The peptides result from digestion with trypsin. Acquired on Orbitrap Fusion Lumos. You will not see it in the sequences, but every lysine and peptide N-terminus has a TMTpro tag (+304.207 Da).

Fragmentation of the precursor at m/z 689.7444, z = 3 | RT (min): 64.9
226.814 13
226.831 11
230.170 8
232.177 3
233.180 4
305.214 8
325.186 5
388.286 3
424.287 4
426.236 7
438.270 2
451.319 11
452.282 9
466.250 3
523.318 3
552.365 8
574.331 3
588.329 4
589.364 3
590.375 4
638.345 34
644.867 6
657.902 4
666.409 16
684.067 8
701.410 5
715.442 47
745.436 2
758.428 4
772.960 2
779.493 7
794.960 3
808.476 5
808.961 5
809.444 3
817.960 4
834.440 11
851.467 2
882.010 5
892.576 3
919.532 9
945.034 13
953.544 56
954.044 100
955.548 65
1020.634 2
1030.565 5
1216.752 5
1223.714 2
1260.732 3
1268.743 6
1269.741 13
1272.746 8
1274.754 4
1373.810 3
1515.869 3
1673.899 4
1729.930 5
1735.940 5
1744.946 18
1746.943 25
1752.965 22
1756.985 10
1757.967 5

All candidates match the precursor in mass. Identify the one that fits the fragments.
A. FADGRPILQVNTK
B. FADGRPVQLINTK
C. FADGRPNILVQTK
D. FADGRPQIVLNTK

Option B. The matched b and y ions number 16 for A, 21 for B, 18 for C and 18 for D.

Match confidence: 99%
Assignments: 715.442 y10(2+), 638.345 b3, 666.409 y3, 834.440 b5-NH3, 451.319 y1, 452.282 b1, 305.214 cleaved tag, 684.067 prec-NH3(3+), 552.365 y2, 779.493 y4, 426.236 b5(2+), 644.867 b9(2+), 701.410 b10(2+), 1216.752 y8, 808.961 b12(2+), 325.186 int. PVQ, 808.476 y12(2+), 1030.565 b7-NH3, 424.287 a1, 758.428 b11(2+), 588.329 b8(2+), 523.318 b2, 466.250 b6-NH3(2+), 892.576 y5, 1515.869 b11, 772.960 y11(2+), 438.270 int. PVQL, 851.467 b5, 1020.634 y6